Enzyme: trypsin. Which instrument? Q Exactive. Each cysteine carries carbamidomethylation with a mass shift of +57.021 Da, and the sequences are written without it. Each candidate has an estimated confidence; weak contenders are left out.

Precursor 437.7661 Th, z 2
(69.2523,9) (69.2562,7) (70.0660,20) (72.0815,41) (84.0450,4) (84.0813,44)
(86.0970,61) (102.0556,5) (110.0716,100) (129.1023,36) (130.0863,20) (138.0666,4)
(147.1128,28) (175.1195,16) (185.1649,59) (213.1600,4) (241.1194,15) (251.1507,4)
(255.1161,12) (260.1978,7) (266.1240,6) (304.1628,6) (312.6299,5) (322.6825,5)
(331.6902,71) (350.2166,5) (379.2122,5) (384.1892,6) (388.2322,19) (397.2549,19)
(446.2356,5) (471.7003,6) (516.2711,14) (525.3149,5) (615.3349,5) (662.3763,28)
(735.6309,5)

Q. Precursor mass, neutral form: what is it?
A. With 1.00728 as the proton mass, (m/z − 1.00728) × 2 = 873.518 Da.

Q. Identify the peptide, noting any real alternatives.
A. VIHQHIK
Reliability: 99%

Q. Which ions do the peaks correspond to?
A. [(147.11, "y1+"), (260.20, "y2+"), (397.25, "y3+"), (525.31, "y4+"), (662.38, "y5+"), (331.69, "y5++"), (388.23, "y6++"), (213.16, "b2+"), (350.22, "b3+"), (615.33, "b5+"), (129.10, "y1-H2O+"), (130.09, "y1-NH3+"), (185.16, "a2+"), (251.15, "internal-IH"), (266.12, "internal-HQ"), (516.27, "internal-IHQH"), (72.08, "immonium V"), (84.05, "immonium Q-NH3"), (84.08, "immonium K-NH3"), (86.10, "immonium L/I"), (110.07, "immonium H")]